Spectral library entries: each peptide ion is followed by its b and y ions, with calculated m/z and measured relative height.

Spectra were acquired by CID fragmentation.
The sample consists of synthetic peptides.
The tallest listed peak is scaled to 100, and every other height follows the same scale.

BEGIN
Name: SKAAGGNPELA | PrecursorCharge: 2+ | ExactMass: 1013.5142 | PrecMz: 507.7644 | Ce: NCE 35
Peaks
203.139   8.0 y2
216.134   4.0 b2
287.171   1.0 b3
358.208   7.0 b4
406.698   7.0 b9^2
415.230   3.0 b5
429.234   18.0 y4
463.241   100.0 b10^2
472.251   5.0 b6
543.277   2.0 y5
586.294   12.0 b7
600.299   2.0 y6
657.320   7.0 y7
728.357   2.0 y8
799.394   3.0 y9
812.390   23.0 b9
925.474   1.0 b10
END

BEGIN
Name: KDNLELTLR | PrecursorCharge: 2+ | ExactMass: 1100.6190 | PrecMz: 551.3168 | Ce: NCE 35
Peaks
175.119   6.0 y1
244.129   19.0 b2
288.203   6.0 y2
357.195   1.0 b6^2
358.172   2.0 b3
372.734   1.0 y6^2
389.251   8.0 y3
407.719   1.0 b7^2
429.756   2.0 y7^2
464.261   2.0 b8^2
471.256   5.0 b4
487.269   4.0 y8^2
502.335   20.0 y4
600.299   5.0 b5
631.377   20.0 y5
713.383   5.0 b6
744.461   18.0 y6
814.430   4.0 b7
858.504   100.0 y7
927.515   9.0 b8
973.531   94.0 y8
END

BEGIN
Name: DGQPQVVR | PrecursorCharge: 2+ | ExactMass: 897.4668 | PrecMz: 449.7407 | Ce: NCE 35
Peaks
173.056   4.0 b2
175.119   5.0 y1
251.161   2.0 y4^2
274.187   6.0 y2
299.687   5.0 y5^2
301.114   28.0 b3
363.716   5.0 y6^2
373.256   3.0 y3
392.227   1.0 y7^2
501.314   1.0 y4
526.226   4.0 b5
598.367   100.0 y5
625.294   3.0 b6
724.362   4.0 b7
END

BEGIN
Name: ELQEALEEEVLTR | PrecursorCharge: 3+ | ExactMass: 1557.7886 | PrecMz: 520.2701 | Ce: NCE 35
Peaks
175.119   4.8 y1
243.134   4.8 b2
244.663   14.3 y4^2
276.167   14.3 y2
371.193   23.8 b3
373.706   14.3 y6^2
389.251   90.5 y3
438.227   28.6 y7^2
488.319   47.6 y4
494.769   42.9 y8^2
500.235   19.1 b4
530.288   33.3 y9^2
571.272   19.1 b5
594.809   100.0 y10^2
617.362   28.6 y5
658.838   28.6 y11^2
684.356   33.3 b6
746.404   14.3 y6
813.399   14.3 b7
875.447   4.8 y7
942.441   4.8 b8
1071.484   14.3 b9
END

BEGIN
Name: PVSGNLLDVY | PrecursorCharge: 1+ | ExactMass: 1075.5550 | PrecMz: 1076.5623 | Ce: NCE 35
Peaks
341.182   1.0 b4
455.225   8.0 b5
568.309   23.0 b6
681.393   33.0 b7
736.388   1.0 y6
796.420   77.0 b8
880.441   4.0 y8
895.488   100.0 b9
END

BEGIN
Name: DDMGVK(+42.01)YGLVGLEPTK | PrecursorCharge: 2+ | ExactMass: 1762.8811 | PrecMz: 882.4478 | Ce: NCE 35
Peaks
345.213   40.0 y3
362.102   2.0 b3
419.123   10.0 b4
428.761   2.0 y8^2
454.695   3.0 b8^2
457.271   3.0 y9^2
474.256   29.0 y4
518.192   26.0 b5
538.803   2.0 y10^2
560.771   2.0 b10^2
587.340   14.0 y5
589.282   6.0 b11^2
644.361   100.0 y6
645.824   3.0 b12^2
673.390   6.0 y12^2
688.297   34.0 b6
701.901   16.0 y13^2
710.345   6.0 b13^2
743.430   27.0 y7
758.871   9.0 b14^2
767.421   21.0 y14^2
809.395   10.0 b15^2
824.934   8.0 y15^2
851.360   65.0 b7
856.514   10.0 y8
908.382   8.0 b8
913.535   74.0 y9
1021.466   24.0 b9
1076.599   81.0 y10
1120.534   69.0 b10
1177.556   13.0 b11
1246.704   90.0 y11
1290.640   44.0 b12
1345.773   2.0 y12
1402.794   11.0 y13
1419.682   63.0 b13
1516.735   1.0 b14
1617.783   5.0 b15
END

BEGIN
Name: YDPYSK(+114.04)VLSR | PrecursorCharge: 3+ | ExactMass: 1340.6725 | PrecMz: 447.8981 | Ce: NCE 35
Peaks
175.119   2.0 y1
262.151   11.0 y2
279.098   27.0 b2
358.724   6.0 y5^2
375.235   26.0 y3
376.150   7.0 b3
402.240   5.0 y6^2
434.695   5.0 b6^2
474.303   8.0 y4
484.230   11.0 b7^2
532.298   100.0 y8^2
539.214   5.0 b4
540.772   5.0 b8^2
584.288   1.0 b9^2
589.812   4.0 y9^2
626.246   4.0 b5
868.384   1.0 b6
END

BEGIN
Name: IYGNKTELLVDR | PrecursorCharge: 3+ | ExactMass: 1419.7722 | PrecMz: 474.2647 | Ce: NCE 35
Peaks
175.119   5.0 y1
195.111   1.0 y3^2
251.653   10.0 y4^2
277.155   23.0 b2
288.661   1.0 b5^2
290.146   16.0 y2
308.195   10.0 y5^2
334.176   1.0 b3
339.184   2.0 b6^2
372.716   2.0 y6^2
389.214   100.0 y3
403.706   14.0 b7^2
423.240   5.0 y7^2
448.219   27.0 b4
460.248   36.0 b8^2
487.287   1.0 y8^2
502.298   88.0 y4
516.790   33.0 b9^2
544.309   4.0 y9^2
566.324   7.0 b10^2
572.820   91.0 y10^2
576.314   6.0 b5
615.382   23.0 y5
623.838   2.0 b11^2
654.351   37.0 y11^2
677.362   4.0 b6
744.425   3.0 y6
806.404   12.0 b7
845.473   2.0 y7
919.488   12.0 b8
END

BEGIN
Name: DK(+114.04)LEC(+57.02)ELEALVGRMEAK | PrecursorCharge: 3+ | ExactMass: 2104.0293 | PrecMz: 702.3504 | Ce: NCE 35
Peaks
218.150   5.8 y2
300.653   2.9 b4^2
358.172   14.5 b2
395.716   1.4 y7^2
452.258   2.9 y8^2
471.256   15.9 b3
478.233   1.4 y4
487.776   4.3 y9^2
552.298   4.3 y10^2
600.299   5.8 b4
601.772   4.3 b9^2
608.840   4.3 y11^2
634.334   2.9 y5
658.314   23.2 b10^2
673.361   10.1 y12^2
691.356   17.4 y6
753.376   36.2 y13^2
760.329   1.4 b5
790.424   8.7 y7
814.409   2.9 b13^2
817.897   72.5 y14^2
874.440   100.0 y15^2
879.929   2.9 b14^2
889.372   2.9 b6
903.508   4.3 y8
944.451   33.3 b15^2
974.545   4.3 y9
979.969   4.3 b16^2
995.508   4.3 y16^2
1002.456   1.4 b7
1103.588   1.4 y10
1131.499   1.4 b8
1202.536   1.4 b9
END

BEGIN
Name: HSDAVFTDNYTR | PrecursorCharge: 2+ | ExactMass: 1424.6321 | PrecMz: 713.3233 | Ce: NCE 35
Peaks
225.098   11.0 b2
340.125   9.0 b3
411.162   14.0 b4
439.230   3.0 y3
510.231   39.0 b5
553.273   45.0 y4
657.299   16.0 b6
668.300   11.0 y5
758.347   4.0 b7
769.348   32.0 y6
873.374   27.0 b8
916.416   100.0 y7
987.417   2.0 b9
1015.484   31.0 y8
1086.521   33.0 y9
1150.480   3.0 b10
1201.548   53.0 y10
1251.528   2.0 b11
1288.580   36.0 y11
END